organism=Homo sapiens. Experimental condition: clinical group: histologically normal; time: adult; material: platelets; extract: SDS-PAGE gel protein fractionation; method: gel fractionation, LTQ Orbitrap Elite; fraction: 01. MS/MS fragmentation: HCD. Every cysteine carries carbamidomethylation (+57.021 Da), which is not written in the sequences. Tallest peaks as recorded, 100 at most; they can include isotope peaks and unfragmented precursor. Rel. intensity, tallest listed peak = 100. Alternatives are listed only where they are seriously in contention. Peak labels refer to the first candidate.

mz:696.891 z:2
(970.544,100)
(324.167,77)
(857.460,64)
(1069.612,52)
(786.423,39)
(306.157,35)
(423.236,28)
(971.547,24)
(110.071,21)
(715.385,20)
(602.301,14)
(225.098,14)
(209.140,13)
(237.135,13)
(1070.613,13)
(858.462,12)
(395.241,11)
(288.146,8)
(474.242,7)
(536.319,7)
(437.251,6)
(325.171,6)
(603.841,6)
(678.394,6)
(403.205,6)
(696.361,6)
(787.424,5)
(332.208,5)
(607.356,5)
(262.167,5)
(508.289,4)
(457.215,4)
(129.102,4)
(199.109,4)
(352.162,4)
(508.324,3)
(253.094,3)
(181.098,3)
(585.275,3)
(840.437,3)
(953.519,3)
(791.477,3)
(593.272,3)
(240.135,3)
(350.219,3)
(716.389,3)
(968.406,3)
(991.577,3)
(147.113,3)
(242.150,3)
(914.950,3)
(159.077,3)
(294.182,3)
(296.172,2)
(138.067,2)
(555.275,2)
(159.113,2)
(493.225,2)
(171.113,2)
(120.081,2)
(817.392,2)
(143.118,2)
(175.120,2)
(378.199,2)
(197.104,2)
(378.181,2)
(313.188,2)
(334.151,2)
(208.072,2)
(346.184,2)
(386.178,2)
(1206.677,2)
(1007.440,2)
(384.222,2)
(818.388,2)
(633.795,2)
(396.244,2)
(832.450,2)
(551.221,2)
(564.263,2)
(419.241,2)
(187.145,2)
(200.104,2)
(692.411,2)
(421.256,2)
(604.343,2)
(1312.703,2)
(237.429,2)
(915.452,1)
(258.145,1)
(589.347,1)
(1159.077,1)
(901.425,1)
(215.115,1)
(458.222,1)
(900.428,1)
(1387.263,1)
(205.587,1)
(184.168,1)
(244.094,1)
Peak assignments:
y3 +NRG: 346.184
y4 +G: 403.205
y5 +A: 474.242
y6 +Q: 602.301
y7 +L: 715.385
y8 +A: 786.423
y9 +A: 857.460
y10 +L: 970.544
y11 +V: 1069.612
y12 +H: 1206.677
y12++: 603.841
b3 +VSH: 324.167
b4 +V: 423.236
b5 +L: 536.319
b6 +A: 607.356
b7 +A: 678.394
b8 +L: 791.477
y2-NH3: 215.115
y4-NH3: 386.178
y5-NH3: 457.215
y6-NH3: 585.275
y9-NH3: 840.437
y10-NH3: 953.519
b3-H2O: 306.157
b6-H2O: 589.347
a2: 159.113
a3: 296.172
a4: 395.241
a5: 508.324
int SH-CO: 197.104
int QA: 200.104
int HV-CO: 209.140
int SH: 225.098
int HV: 237.135
int LQ: 242.150
int ALQ: 313.188
int HVL: 350.219
int AALQ: 384.222
int HVLA: 421.256
int SHVL: 437.251
imm H: 110.071
b3 isotope: 325.171
a4 isotope: 396.244
y5-NH3 isotope: 458.222
y12++ isotope: 604.343
y7 isotope: 716.389
y8 isotope: 787.424
y9 isotope: 858.462
y10 isotope: 971.547
y11 isotope: 1070.613
Candidates:
#1 VSHVLAALQAGNRG | 99%
Modified residues: none
Molecular formula: C59H101N21O18
Explained intensity: 84%
Bonds covered: 10 of 13
Organism: Homo sapiens
Neutral mass: 1391.767 Da
Residues whose order the peaks leave open: V1-S2, N12-G14